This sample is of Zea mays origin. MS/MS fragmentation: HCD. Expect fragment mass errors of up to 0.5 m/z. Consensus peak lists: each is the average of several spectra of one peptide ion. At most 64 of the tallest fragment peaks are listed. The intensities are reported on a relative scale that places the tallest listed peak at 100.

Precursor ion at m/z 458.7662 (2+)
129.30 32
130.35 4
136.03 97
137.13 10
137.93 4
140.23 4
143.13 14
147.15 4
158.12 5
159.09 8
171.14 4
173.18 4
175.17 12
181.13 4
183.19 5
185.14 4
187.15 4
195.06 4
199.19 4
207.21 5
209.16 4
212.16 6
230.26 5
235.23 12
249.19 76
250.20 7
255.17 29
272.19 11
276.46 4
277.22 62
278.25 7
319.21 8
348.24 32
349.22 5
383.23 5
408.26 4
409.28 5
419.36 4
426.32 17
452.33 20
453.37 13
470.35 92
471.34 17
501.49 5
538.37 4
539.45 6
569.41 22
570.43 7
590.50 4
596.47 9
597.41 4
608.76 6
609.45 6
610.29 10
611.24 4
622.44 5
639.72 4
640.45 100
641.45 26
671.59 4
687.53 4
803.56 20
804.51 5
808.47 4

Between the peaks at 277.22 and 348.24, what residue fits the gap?
Gap of 71.02 observed, consistent with residue mass 71.04 for alanine (A).

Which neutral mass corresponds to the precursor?
915.518 Da, found by subtracting 1.00728 from the m/z and multiplying the difference by 2.

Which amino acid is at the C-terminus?
Arginine, symbol R.

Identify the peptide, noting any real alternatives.
LYAVPTPR
Reliability: confident, 99%

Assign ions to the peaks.
* 175.17 = y1 +R
* 272.19 = y2 +P
* 470.35 = y4 +PT
* 569.41 = y5 +V
* 640.45 = y6 +A
* 803.56 = y7 +Y
* 277.22 = b2 +LY
* 348.24 = b3 +A
* 158.12 = y1-NH3
* 255.17 = y2-NH3
* 452.33 = y4-H2O
* 622.44 = y6-H2O
* 249.19 = a2
* 419.36 = a4
* 136.03 = Y immonium
* 471.34 = y4 iso1
* 570.43 = y5 iso1
* 641.45 = y6 iso1
* 804.51 = y7 iso1

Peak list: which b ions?
b2 and b3.

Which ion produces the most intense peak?
mz=640.45; ion=y6; description=the last 6 residues (AVPTPR), charge 1+

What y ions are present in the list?
y1, y2, y4, y5, y6 and y7.